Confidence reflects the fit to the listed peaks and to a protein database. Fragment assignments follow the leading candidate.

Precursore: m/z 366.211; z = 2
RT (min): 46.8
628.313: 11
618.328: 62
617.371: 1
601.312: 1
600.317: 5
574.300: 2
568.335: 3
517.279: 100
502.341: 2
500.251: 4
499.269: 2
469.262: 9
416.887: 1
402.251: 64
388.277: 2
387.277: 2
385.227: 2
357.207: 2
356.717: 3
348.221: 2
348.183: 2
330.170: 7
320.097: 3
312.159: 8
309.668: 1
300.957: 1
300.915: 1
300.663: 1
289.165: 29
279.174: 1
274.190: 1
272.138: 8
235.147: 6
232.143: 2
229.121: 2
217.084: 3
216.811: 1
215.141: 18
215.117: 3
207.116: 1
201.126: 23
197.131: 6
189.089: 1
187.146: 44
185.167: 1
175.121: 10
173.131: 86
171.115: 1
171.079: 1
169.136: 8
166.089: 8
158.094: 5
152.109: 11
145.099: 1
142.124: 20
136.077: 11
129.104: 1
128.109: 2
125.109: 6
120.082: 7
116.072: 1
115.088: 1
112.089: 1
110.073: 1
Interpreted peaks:
- y1, 175.121
- y2, 232.143
- y3, 289.165
- y4, 402.251
- y5, 517.279
- y6, 618.328
- y6^2, 309.668
- b2, 215.141
- b3, 330.170
- y1-17, 158.094
- y2-17, 215.117
- y3-17, 272.138
- y4-17, 385.227
- y5-18, 499.269
- y5-17, 500.251
- y6-18, 600.317
- y6-18^2, 300.663
- b2-18, 197.131
- b3-18, 312.159
- a2, 187.146
- parent-18^2, 357.207
- int LG, 171.115
- int TD-28, 189.089
- int DL-28, 201.126
- int TD, 217.084
- int DL, 229.121
- R-17 immonium, 112.089
Peptide matches:
* LTDLGGR, confident
Mods: none
Formula: C30H54N10O11
Specificity: one end was not made by the enzyme
Order not shown by the fragments: none

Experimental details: The sample: material: bacterial cells; medium: meat simulation medium; time: exponential growth phase. The protease used was trypsin. MS/MS on Q Exactive HF-X, fragmentation by HCD.